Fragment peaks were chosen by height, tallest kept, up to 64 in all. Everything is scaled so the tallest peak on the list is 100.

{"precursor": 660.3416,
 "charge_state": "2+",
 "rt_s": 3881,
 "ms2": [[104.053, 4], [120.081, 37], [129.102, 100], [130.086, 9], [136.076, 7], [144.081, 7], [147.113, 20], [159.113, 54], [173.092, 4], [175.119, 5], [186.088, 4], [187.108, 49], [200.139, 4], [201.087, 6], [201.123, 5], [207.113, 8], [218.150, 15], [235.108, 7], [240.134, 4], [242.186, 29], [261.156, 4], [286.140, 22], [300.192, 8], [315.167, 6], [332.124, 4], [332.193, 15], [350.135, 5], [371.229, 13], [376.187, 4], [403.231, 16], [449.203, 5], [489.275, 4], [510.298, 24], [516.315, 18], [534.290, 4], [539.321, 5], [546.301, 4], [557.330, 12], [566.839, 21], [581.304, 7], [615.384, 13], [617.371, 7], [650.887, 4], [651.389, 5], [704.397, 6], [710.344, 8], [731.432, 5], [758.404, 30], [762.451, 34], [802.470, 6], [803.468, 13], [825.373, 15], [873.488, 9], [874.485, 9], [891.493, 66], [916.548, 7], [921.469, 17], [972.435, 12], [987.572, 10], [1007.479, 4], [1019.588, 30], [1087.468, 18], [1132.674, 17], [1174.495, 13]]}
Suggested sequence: SADRM[Oxidation]VQALNAK (0.85); else none of these (0.15)
Mods: oxidation on M5 | Formula: C53H94N18O19S | Theoretical neutral mass: 1318.6663 Da | Precursor error: +1.8 ppm | Intensity explained: 22% | Bond coverage: 5 of 11
Ions assigned: {"imm M": 104.053, "y1-H2O+": 129.102, "y1-NH3+": 130.086, "y1+": 147.113, "y2-H2O+": 200.139, "y2-NH3+": 201.123, "y2+": 218.150, "y3-NH3+": 315.167, "y3+": 332.193, "y5+": 516.315, "y10++": 581.304}
Probably co-isolated: SVLKEFVLANAK, 2+, precursor 659.89. Ions: b2+ 187.108, b3+ 300.192, y4+ 403.231, b5+ 557.330, y6+ 615.384, b6+ 704.397, y7+ 762.451, b7+ 803.468, y8+ 891.493, b8+ 916.548, y9+ 1019.588, y10+ 1132.674

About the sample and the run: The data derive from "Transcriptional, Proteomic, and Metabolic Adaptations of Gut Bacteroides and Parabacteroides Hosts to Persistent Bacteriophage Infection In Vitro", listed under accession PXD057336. Peptides were produced with trypsin as the protease. Peptides were fragmented with HCD and the spectra were recorded on Orbitrap Exploris 480.